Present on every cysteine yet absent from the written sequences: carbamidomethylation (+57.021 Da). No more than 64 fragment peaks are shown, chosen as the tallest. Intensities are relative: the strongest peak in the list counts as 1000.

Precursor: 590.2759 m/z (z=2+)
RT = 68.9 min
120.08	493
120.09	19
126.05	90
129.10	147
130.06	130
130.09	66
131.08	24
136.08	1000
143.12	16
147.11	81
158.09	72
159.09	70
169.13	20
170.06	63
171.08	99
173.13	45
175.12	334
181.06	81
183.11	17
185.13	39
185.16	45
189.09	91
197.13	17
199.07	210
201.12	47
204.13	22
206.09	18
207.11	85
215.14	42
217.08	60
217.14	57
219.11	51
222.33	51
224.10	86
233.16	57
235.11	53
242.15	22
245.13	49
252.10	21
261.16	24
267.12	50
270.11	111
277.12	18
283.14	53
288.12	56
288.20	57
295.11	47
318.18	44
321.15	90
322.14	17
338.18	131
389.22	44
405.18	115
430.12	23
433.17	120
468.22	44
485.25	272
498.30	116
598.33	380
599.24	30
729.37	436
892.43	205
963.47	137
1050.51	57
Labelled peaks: 175.12: y1 +R | 338.18: y2 +Y | 485.25: y3 +F | 598.33: y4 +L | 729.37: y5 +M | 892.43: y6 +Y | 963.47: y7 +A | 1050.51: y8 +S | 217.08: b2 +ES | 288.12: b3 +A | 158.09: y1-NH3 | 321.15: y2-NH3 | 468.22: y3-NH3 | 199.07: b2-H2O | 270.11: b3-H2O | 433.17: b4-H2O | 189.09: a2 | 207.11: internal-AY-CO | 217.14: internal-ML-CO | 233.16: internal-LF-CO | 235.11: internal-AY | 245.13: internal-ML | 261.16: internal-LF | 267.12: internal-YM-CO | 295.11: internal-YM | 322.14: internal-SAY | 120.08: F immonium | 136.08: Y immonium
Candidate: ESAYMLFYR
Match confidence: 99%
Other contenders: none
Modified residues: none | Formula: C55H78N12O15S | Calculated mass: 1178.5430 Da | Precursor mass error: -4.9 ppm | Bonds covered: 8 of 8 | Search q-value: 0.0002 | Measured neutral mass: 1178.537 Da | Order not shown by the fragments: none

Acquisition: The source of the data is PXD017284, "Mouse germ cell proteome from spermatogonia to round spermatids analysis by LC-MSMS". Organism: Mus musculus. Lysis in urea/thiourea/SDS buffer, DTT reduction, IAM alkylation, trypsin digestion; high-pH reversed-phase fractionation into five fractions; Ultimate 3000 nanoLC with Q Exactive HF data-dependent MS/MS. Experimental condition: material: male germ cells; fraction: fraction 3. Protease for the digest: trypsin. Mass spectrometer Q Exactive HF, fragmentation HCD.